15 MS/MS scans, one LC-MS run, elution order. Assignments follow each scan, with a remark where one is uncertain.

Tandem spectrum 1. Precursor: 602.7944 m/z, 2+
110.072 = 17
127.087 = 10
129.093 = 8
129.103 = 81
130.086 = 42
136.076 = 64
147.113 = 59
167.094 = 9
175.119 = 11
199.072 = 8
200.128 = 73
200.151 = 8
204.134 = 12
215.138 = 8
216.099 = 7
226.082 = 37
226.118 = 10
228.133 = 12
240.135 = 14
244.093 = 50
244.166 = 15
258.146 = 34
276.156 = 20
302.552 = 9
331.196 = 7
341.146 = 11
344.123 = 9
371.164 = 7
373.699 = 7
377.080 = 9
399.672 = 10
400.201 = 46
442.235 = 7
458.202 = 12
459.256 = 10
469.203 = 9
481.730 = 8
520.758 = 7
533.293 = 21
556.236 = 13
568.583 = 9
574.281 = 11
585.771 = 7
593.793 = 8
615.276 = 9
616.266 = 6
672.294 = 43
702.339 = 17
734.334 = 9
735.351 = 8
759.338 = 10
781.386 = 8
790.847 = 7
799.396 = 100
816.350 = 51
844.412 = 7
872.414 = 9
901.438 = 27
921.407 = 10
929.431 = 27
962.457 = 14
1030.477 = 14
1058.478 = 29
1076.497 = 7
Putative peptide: RE(cam)DVDSGLEK - 0.30; alternatively (cam)-REDVDSGLEK - 0.20; alternatively RED(cam)VDSGLEK - 0.20
Too few site-determining ions to place the modification firmly.
Annotation, assuming the first: 129.10 y1-H2O; 147.11 y1; 816.35 b7; 672.29 b5; 130.09 y1-NH3; 258.15 y2-H2O; 1058.48 b9; 929.43 b8; 901.44 a8; 533.29 y5; 276.16 y2; 1030.48 y9-H2O; 458.20 b3; 399.67 b7-H2O++; 593.79 precursor-H2O++; 844.41 y8-H2O; 371.16 b6-H2O++

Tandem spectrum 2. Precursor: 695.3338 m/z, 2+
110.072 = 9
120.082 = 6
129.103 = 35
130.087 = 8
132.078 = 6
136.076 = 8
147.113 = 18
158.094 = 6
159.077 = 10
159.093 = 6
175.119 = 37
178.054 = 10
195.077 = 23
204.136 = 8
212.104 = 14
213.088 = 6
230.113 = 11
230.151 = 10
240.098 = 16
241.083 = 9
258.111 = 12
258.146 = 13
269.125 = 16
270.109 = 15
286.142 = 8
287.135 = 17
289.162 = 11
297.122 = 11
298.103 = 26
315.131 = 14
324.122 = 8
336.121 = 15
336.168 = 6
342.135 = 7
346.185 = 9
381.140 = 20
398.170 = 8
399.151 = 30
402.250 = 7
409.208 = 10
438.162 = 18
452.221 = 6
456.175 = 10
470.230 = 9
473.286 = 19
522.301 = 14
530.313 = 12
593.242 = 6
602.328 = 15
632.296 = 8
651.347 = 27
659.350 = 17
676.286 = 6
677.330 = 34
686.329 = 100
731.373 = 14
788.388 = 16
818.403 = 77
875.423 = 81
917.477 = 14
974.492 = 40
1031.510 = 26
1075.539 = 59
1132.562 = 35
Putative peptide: QE(cam)TGVSEEAINR - 0.60; alternatively (cam)-QETGVSEEAINR - 0.05
Too few site-determining ions to place the modification firmly.
Annotation, assuming the first: 686.33 precursor-H2O++; 818.40 y7; 1075.54 y10; 974.49 y9; 175.12 y1; 399.15 b3-NH3; 298.10 b2-NH3; 473.29 y4; 287.14 a2; 602.33 y5; 917.48 y8; 315.13 b2; 731.37 y6; 258.15 int. TGV; 289.16 y2; 297.12 b2-H2O; 159.08 int. TG; 456.18 b4-NH3; 398.17 b3-H2O; 402.25 y3; 158.09 y1-NH3

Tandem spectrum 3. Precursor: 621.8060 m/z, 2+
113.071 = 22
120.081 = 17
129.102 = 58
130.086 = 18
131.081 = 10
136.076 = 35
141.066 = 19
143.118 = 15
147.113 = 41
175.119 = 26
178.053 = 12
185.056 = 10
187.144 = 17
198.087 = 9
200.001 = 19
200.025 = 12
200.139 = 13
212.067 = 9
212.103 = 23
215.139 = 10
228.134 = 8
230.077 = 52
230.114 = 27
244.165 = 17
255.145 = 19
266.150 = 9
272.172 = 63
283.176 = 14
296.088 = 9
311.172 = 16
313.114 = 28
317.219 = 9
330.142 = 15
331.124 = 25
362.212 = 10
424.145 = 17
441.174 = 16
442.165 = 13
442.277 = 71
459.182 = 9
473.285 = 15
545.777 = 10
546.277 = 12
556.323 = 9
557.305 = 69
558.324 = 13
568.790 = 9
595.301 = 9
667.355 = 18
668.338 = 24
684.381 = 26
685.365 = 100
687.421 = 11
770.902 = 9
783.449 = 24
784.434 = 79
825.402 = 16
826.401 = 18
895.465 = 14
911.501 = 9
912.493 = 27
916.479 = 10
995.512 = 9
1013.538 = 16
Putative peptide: DNTQVQN(deam)GLPR - 0.99
Monoisotopic mass: 1241.6000 Da
Intensity explained: 51%
Backbone bonds with an ion: 8 of 10
Annotation: 685.37 y6; 784.43 y7; 442.28 y4; 557.31 y5; 272.17 y2; 230.08 b2; 313.11 b3-H2O; 912.49 y8; 230.11 int. TQ; 175.12 y1; 331.12 b3; 668.34 y6-NH3; 212.10 int. TQ-H2O; 255.15 y2-NH3; 441.17 b4-H2O; 1013.54 y9; 895.47 y8-NH3; 200.14 int. QV-CO; 459.18 b4; 212.07 b2-H2O; 228.13 int. QV

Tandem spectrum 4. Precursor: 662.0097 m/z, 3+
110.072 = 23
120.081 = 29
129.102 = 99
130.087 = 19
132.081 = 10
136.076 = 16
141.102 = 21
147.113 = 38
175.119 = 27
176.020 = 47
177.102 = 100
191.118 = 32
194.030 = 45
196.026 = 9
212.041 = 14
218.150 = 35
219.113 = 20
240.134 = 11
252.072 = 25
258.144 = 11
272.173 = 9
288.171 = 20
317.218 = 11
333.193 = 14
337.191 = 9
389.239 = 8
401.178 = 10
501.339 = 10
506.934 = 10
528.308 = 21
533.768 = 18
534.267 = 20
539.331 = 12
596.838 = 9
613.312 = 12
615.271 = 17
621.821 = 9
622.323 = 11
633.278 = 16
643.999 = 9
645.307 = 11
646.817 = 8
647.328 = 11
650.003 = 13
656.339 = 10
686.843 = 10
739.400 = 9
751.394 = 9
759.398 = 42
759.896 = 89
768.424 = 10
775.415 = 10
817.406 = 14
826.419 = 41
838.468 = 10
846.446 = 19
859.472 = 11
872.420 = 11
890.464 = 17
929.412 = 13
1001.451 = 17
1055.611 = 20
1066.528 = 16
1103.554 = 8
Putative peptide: (cam)-FKENSEHPDKVDALVAK - 0.85
Monoisotopic mass: 1983.0062 Da
Intensity explained: 40%
Backbone bonds with an ion: 8 of 16
Annotation: 177.10 a1; 129.10 y1-H2O; 826.42 y15++; 147.11 y1; 218.15 y2; 120.08 F immonium; 110.07 H immonium; 528.31 y10++; 1055.61 y10; 130.09 y1-NH3; 890.46 y16++; 333.19 b2; 817.41 y15-H2O++; 929.41 b7; 317.22 y3; 656.34 precursor-NH3+++; 501.34 y5; 596.84 y11++

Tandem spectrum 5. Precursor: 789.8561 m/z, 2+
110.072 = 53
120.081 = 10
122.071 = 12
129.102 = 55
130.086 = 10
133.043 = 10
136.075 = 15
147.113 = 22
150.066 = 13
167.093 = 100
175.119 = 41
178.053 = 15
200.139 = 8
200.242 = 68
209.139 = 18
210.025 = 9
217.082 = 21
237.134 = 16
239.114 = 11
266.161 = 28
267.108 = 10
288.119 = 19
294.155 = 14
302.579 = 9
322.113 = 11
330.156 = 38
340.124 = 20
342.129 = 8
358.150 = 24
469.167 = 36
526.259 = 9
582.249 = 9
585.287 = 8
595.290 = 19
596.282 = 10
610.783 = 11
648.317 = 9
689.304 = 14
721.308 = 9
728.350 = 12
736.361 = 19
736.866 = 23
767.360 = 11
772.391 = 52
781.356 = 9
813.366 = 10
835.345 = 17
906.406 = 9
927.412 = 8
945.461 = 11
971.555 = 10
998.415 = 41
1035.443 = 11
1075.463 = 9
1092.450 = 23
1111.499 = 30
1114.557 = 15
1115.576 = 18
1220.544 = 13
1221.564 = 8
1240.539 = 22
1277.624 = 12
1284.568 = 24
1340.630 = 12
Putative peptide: SEAAKE(cam)EEYFYR - 0.20; alternatively SEAAK(cam)EEEYFYR - 0.15
Too few site-determining ions to place the modification firmly.
Annotation, assuming the first: 175.12 y1; 1092.45 y7; 217.08 b2; 288.12 b3; 136.08 Y immonium; 1220.54 y8; 610.78 y8++; 120.08 F immonium; 781.36 precursor-NH3++; 648.32 y4; 906.41 y6

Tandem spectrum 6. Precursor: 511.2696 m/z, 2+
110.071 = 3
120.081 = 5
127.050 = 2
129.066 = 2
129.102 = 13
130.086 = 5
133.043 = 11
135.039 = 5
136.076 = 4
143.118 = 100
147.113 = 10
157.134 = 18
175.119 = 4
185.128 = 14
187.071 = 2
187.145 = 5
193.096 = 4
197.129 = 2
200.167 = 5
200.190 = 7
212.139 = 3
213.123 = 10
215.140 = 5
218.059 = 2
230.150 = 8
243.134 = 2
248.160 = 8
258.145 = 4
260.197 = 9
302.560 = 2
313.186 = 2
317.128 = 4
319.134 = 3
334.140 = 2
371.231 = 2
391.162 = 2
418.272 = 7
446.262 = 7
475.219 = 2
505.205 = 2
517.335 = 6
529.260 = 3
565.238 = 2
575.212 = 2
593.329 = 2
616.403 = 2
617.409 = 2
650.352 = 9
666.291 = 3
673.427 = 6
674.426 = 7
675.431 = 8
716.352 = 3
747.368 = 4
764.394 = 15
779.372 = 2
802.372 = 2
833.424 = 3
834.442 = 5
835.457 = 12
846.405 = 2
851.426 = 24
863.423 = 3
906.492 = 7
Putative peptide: (cam)-LSNGFGEIK - 0.85
Monoisotopic mass: 1020.5240 Da
Intensity explained: 52%
Backbone bonds with an ion: 7 of 8
Annotation: 143.12 a1; 851.43 y8; 764.39 y7; 129.10 y1-H2O; 147.11 y1; 260.20 y2; 650.35 y6; 230.15 a2; 446.26 y4; 130.09 y1-NH3; 215.14 int. EI-CO; 120.08 F immonium; 258.15 b2; 747.37 y7-NH3; 593.33 y5; 334.14 int. FGE; 187.07 int. GE; 391.16 int. GFGE; 243.13 int. EI; 371.23 y3-H2O

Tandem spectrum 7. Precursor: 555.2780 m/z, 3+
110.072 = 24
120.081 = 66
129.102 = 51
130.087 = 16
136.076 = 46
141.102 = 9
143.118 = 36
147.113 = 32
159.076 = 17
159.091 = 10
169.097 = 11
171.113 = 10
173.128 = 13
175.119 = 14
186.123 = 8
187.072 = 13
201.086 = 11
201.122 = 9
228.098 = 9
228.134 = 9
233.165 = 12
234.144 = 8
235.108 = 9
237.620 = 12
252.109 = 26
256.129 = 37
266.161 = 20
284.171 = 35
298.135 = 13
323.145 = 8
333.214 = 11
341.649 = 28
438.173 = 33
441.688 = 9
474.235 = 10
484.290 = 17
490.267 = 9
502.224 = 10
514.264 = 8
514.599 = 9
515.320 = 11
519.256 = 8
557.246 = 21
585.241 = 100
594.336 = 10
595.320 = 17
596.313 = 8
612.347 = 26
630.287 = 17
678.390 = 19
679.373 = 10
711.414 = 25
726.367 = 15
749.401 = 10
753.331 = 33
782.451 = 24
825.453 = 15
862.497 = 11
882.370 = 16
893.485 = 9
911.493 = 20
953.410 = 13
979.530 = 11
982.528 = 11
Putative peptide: (cam)-GHADFPAEAVQSIHK - 0.60; alternatively GH(cam)ADFPAEAVQSIHK - 0.15
Too few site-determining ions to place the modification firmly.
Annotation, assuming the first: 585.24 b5; 120.08 F immonium; 129.10 y1-H2O; 143.12 int. AV-CO; 284.17 y2; 438.17 b4; 753.33 b7; 147.11 y1; 341.65 b6++; 252.11 b2; 612.35 y5; 711.41 y6; 110.07 H immonium; 782.45 y7; 557.25 a5; 266.16 y2-H2O; 911.49 y8; 484.29 y4; 159.08 int. AD-CO; 595.32 y5-NH3; 130.09 y1-NH3; 882.37 b8; 953.41 b9; 173.13 int. SI-CO; 187.07 int. AD; 169.10 int. PA; 982.53 y9; 201.09 int. AE; 594.34 y5-H2O; 171.11 int. AV; 893.49 y8-H2O; 141.10 int. PA-CO; 228.13 int. VQ; 201.12 int. SI; 441.69 b8++; 323.15 b3

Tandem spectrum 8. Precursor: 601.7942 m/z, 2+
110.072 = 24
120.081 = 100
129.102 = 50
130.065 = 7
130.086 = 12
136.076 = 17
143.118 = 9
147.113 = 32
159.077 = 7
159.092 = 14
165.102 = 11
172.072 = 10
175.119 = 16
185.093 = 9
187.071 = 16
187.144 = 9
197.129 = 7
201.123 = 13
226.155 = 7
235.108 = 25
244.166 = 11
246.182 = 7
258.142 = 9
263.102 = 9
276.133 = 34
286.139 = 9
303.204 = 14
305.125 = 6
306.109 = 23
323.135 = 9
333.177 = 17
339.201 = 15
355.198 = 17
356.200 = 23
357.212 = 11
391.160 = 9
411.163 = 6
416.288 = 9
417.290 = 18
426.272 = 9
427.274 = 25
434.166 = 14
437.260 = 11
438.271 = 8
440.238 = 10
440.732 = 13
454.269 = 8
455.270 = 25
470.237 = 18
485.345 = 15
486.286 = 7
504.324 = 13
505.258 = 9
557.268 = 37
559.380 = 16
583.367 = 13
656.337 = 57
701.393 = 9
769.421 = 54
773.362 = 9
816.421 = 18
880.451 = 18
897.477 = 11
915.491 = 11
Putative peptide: (carb)-DFQIVSHGEK - 0.85
Monoisotopic mass: 1201.5728 Da
Intensity explained: 51%
Backbone bonds with an ion: 7 of 9
Annotation: 120.08 F immonium; 656.34 y6; 769.42 y7; 129.10 y1-H2O; 557.27 y5; 276.13 int. FQ; 147.11 y1; 110.07 H immonium; 306.11 b2; 880.45 y8-NH3; 470.24 y4; 333.18 y3; 187.07 int. GE; 434.17 b3; 440.73 y8-NH3++; 130.09 y1-NH3; 897.48 y8; 440.24 y8-H2O++; 258.14 y2-H2O; 159.08 int. GE-CO; 411.16 int. SHGE

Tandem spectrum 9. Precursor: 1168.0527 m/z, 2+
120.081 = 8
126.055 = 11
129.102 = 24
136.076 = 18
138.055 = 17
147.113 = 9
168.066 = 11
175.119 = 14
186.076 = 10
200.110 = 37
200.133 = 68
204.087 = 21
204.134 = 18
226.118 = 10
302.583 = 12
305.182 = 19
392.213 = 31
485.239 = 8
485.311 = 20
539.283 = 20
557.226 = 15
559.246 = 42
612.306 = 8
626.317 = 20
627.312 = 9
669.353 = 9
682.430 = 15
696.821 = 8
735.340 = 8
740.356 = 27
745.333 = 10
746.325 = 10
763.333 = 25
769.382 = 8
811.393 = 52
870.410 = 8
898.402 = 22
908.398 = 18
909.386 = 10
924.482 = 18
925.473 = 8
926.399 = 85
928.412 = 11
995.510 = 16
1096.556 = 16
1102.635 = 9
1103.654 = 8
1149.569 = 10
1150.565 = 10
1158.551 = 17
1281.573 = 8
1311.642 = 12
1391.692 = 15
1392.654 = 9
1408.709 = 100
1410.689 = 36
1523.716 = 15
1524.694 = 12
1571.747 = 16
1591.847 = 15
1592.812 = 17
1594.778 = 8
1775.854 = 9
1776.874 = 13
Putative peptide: KSGGGGDGFYPGSATAIANSFSTGK with an M+1 precursor - 0.99
Monoisotopic mass: 2333.0924 Da
Intensity explained: 62%
Backbone bonds with an ion: 15 of 24
Annotation: 1408.71 y15; 926.40 b10; 811.39 y8; 559.25 b7; 392.21 y4; 740.36 y7; 763.33 b9; 129.10 y1-H2O; 898.40 b20++; 539.28 y5; 626.32 y6; 305.18 y3; 136.08 Y immonium; 924.48 y9; 204.13 y2; 908.40 b10-H2O; 1158.55 precursor-H2O++; 995.51 y10; 1571.75 y16; 1096.56 y11; 1523.72 b17; 1391.69 y15-NH3; 1311.64 y14; 1150.57 y12-NH3; 746.33 b9-NH3; 745.33 b9-H2O; 909.39 b10-NH3; 1149.57 y12-H2O; 1775.85 y18; 147.11 y1; 1594.78 b18; 696.82 b16-H2O++; 735.34 a9; 120.08 F immonium

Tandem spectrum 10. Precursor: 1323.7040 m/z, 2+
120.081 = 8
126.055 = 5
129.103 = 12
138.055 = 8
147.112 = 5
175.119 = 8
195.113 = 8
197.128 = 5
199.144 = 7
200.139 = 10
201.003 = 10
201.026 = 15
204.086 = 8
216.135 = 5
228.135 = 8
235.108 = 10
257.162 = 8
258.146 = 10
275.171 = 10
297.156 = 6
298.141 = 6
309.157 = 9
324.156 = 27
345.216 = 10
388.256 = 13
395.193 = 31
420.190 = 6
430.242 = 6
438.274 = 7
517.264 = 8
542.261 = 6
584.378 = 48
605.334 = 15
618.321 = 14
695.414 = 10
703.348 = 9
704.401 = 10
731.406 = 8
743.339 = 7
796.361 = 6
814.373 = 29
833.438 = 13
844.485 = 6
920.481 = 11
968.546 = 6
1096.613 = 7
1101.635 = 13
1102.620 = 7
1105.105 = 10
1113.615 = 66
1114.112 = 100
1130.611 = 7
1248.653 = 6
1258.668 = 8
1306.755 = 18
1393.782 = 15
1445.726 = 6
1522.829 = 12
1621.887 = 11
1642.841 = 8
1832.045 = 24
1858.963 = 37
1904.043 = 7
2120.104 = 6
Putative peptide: FSGQPPEAPIVESPIQQQQPVIQK with an M+1 precursor - 0.99
Monoisotopic mass: 2644.3861 Da
Intensity explained: 63%
Backbone bonds with an ion: 14 of 23
Annotation: 1114.11 y20++ isotope; 1113.62 y20++; 584.38 y5; 395.19 int. PPEA; 814.37 b8; 324.16 int. PPE; 1832.05 y16; 1306.76 y11; 605.33 int. PPEAPI; 1393.78 y12; 388.26 y3; 1522.83 y13; 129.10 y1-H2O; 1621.89 y14; 1105.11 y20-NH3++; 258.15 y2-NH3; 695.41 y6-NH3; 275.17 y2; 235.11 b2; 120.08 F immonium; 257.16 y2-H2O; 1096.61 y9; 438.27 int. QPVI; 743.34 b7; 968.55 y8; 796.36 b8-H2O; 298.14 int. PEA; 420.19 b4; 147.11 y1

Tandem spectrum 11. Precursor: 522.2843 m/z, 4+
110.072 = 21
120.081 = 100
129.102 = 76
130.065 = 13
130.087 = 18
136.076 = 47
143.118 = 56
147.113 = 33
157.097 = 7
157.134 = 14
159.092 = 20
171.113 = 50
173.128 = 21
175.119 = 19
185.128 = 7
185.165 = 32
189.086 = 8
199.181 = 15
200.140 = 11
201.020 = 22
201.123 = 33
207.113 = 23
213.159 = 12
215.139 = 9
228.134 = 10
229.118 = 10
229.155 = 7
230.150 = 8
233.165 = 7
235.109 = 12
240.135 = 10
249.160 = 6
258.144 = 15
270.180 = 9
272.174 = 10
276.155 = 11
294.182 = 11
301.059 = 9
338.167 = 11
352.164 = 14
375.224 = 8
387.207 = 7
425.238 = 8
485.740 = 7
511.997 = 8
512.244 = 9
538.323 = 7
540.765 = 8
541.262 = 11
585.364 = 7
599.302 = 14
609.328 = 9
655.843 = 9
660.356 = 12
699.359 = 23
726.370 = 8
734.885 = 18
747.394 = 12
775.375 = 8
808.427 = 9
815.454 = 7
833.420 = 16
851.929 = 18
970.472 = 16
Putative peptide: VAVLSFASLVQHSHSFVEK with an M+1 precursor - 0.99
Monoisotopic mass: 2084.1055 Da
Intensity explained: 66%
Backbone bonds with an ion: 13 of 18
Annotation: 120.08 F immonium; 129.10 y1-H2O; 143.12 a2; 171.11 b2; 201.12 int. LS; 147.11 y1; 185.17 int. VL-CO; 699.36 y12++; 207.11 int. SF-CO; 173.13 int. LS-CO; 110.07 H immonium; 130.09 y1-NH3; 734.89 y13++; 851.93 y15++; 970.47 y8; 833.42 y7; 258.14 y2-H2O; 599.30 y10++; 235.11 int. SF; 213.16 int. VL; 276.16 y2; 541.26 y9-NH3++; 200.14 int. VQ-CO; 228.13 int. VQ; 229.12 int. VE; 609.33 y5; 655.84 y11++; 270.18 b3; 726.37 y13-NH3++; 375.22 y3; 540.77 y9-H2O++; 485.74 y8++

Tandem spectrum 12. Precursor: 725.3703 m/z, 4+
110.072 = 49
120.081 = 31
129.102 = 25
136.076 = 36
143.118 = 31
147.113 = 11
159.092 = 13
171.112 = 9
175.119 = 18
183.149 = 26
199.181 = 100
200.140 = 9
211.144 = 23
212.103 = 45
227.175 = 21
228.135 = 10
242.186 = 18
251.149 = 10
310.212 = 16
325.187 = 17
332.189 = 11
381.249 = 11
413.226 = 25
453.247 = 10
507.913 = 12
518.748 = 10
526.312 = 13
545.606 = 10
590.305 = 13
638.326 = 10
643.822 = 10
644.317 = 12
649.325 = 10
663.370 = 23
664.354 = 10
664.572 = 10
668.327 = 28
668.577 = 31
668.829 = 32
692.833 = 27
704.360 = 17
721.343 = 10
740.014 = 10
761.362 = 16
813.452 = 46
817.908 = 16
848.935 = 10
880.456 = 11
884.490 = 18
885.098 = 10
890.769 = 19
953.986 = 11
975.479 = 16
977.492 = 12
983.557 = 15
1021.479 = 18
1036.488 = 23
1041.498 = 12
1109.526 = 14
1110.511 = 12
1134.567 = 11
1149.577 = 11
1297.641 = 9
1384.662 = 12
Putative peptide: LIPNIQHMLSDIHSYLNEDHIHTR with an M+2 precursor - 0.98
Monoisotopic mass: 2895.4450 Da
Intensity explained: 64%
Backbone bonds with an ion: 13 of 23
Annotation: 199.18 a2; 110.07 H immonium; 212.10 int. PN; 136.08 Y immonium; 668.83 y22++++ 2nd isotope; 668.58 y22++++ isotope; 668.33 y22++++; 692.83 y11++; 183.15 int. IP-CO; 413.23 y3; 211.14 int. IP; 663.37 y5; 227.18 b2; 890.77 y22+++; 1021.48 y8; 175.12 y1; 325.19 int. IPN; 817.91 y13++; 761.36 y12++; 975.48 y16++; 1109.53 y18++; 526.31 y4; 590.31 int. PNIQH; 1384.66 y11; 507.91 y12+++; 332.19 y5++; 1134.57 y9; 251.15 int. IH; 228.14 int. NI; 740.01 y18+++; 545.61 y13+++; 649.33 y10++; 721.34 int. PNIQHM; 453.25 int. PNIQ; 200.14 int. NI-CO; 1297.64 y10

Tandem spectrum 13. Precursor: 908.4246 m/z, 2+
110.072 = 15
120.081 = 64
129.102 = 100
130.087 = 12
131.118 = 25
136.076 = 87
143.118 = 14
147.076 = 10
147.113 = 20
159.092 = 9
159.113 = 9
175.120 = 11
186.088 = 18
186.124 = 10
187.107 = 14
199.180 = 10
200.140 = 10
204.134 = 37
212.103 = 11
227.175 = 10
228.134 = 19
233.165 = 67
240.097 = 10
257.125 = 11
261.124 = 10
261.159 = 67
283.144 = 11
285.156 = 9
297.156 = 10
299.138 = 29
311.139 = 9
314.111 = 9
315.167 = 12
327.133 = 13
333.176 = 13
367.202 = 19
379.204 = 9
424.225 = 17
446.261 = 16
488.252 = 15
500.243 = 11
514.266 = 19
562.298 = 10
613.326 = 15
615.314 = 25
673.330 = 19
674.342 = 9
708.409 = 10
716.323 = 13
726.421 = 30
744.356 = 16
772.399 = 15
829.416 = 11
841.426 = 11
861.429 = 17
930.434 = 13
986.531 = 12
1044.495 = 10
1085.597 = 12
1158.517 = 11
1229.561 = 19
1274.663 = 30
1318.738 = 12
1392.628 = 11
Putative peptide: no reliable match

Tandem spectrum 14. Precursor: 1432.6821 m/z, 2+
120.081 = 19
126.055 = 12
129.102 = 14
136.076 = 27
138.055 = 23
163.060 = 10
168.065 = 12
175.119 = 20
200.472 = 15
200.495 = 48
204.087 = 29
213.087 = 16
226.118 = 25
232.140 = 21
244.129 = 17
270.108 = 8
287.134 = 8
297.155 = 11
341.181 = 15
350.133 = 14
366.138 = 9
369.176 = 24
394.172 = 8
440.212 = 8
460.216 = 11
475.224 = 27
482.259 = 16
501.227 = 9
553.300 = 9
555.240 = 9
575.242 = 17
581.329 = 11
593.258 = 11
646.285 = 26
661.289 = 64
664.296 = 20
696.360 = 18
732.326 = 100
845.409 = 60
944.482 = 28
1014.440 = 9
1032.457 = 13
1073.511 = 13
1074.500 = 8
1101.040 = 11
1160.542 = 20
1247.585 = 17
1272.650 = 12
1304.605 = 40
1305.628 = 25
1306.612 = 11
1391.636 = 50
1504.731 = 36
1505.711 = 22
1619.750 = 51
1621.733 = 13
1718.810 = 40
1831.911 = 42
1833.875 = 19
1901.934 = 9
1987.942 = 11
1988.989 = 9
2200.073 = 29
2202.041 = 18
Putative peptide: GSVYADAPDGVIVDLSGSSEVIAGENEGR with an M+1 precursor - 0.99
Monoisotopic mass: 2862.3519 Da
Intensity explained: 66%
Backbone bonds with an ion: 19 of 28
Annotation: 732.33 y7; 661.29 y6; 845.41 y8; 1619.75 y16; 1391.64 y14; 1831.91 y18; 1304.61 y13; 1718.81 y17; 1504.73 y15; 2200.07 y22; 944.48 y9; 475.22 y4; 136.08 Y immonium; 646.29 b7-H2O; 226.12 b3-H2O; 369.18 int. PDGV; 232.14 y2; 1160.54 y11; 664.30 b7; 175.12 y1; 1247.59 y12; 575.24 b6-H2O; 244.13 b3; 482.26 int. PDGVI; 213.09 int. PD; 350.13 int. YAD; 1032.46 b11; 1073.51 y10; 581.33 int. PDGVIV; 593.26 b6; 460.22 b5-H2O; 270.11 int. PDG

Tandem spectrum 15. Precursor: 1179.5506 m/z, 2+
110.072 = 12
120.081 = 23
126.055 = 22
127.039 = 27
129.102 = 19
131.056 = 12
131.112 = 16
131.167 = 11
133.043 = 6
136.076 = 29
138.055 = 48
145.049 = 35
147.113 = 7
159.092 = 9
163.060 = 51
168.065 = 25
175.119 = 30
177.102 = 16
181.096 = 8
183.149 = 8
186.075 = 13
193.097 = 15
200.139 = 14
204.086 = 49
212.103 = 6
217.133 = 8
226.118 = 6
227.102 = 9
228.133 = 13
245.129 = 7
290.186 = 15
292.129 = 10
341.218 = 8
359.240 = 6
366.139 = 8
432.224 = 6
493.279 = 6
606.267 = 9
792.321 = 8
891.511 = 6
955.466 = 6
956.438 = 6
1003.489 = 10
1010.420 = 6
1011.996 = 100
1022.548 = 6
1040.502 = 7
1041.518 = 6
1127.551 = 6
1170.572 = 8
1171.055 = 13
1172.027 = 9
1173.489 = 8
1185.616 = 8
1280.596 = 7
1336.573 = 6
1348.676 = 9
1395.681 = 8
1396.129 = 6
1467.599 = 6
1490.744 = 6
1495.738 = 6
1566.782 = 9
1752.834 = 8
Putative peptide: (cam)-YDNRGEAFYYMYQQILAR - 0.55; alternatively YD(cam)NRGEAFYYMYQQILAR - 0.15
Too few site-determining ions to place the modification firmly.
Annotation, assuming the first: 1012.00 y16++; 175.12 y1; 136.08 Y immonium; 120.08 F immonium; 193.10 a1; 1171.06 precursor-NH3++; 1003.49 y16-NH3++; 1348.68 y10; 606.27 b4; 1566.78 y12; 1185.62 y9; 1752.83 y14; 792.32 b6; 1173.49 b9; 1022.55 y8; 1336.57 b10; 1467.60 b11; 1495.74 y11; 359.24 y3; 891.51 y7; 1010.42 b8

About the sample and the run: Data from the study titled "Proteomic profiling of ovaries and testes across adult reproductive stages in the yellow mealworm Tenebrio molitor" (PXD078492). Species of origin: Tenebrio molitor. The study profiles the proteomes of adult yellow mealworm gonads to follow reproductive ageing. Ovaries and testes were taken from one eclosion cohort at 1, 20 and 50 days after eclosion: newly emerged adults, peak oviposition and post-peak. The sample: material: ovary; time: 1 days post-eclosion. Proteolysis: trypsin. The fragmentation method was HCD, and the measurements were made on Q Exactive HF.